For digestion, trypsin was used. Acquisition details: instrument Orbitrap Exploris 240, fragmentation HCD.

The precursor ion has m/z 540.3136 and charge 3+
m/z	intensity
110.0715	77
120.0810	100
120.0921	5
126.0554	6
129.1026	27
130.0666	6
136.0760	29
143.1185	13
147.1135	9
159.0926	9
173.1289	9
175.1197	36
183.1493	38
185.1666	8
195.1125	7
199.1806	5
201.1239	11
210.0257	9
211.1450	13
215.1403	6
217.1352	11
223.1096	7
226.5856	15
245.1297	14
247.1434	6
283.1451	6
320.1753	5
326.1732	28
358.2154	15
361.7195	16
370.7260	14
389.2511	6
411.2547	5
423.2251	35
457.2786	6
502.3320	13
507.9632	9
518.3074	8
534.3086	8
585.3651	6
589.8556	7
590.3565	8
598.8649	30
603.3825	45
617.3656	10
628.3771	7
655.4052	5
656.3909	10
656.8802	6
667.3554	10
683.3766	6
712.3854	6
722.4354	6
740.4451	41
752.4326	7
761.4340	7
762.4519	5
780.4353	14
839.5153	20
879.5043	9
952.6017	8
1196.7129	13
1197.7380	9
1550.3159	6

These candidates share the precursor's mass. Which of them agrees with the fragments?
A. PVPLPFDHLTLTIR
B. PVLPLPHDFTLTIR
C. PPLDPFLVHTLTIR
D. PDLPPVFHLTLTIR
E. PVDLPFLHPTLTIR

Best fit: C

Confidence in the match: 0.99
Peak annotations:
| m/z | ion |
|---|---|
| 110.0715 | imm. H |
| 120.0810 | imm. F |
| 175.1197 | y1 |
| 183.1493 | internal PL-CO |
| 195.1125 | b2 |
| 211.1450 | internal PL |
| 215.1403 | internal TL |
| 217.1352 | internal PF-CO |
| 245.1297 | internal PF |
| 326.1732 | internal PLD |
| 358.2154 | internal PFL |
| 361.7195 | y6-H2O^2 |
| 370.7260 | y6^2 |
| 389.2511 | y3 |
| 411.2547 | y7-H2O^2 |
| 423.2251 | b4 |
| 502.3320 | y4 |
| 507.9632 | y13^3 |
| 534.3086 | p-H2O^3 |
| 585.3651 | y5-H2O |
| 589.8556 | y10-H2O^2 |
| 590.3565 | y10-NH3^2 |
| 598.8649 | y10^2 |
| 603.3825 | y5 |
| 667.3554 | b6 |
| 683.3766 | internal PLDPFL |
| 722.4354 | y6-H2O |
| 740.4451 | y6 |
| 752.4326 | y13-H2O^2 |
| 761.4340 | y13^2 |
| 780.4353 | b7 |
| 839.5153 | y7 |
| 879.5043 | b8 |
| 952.6017 | y8 |
| 1196.7129 | y10 |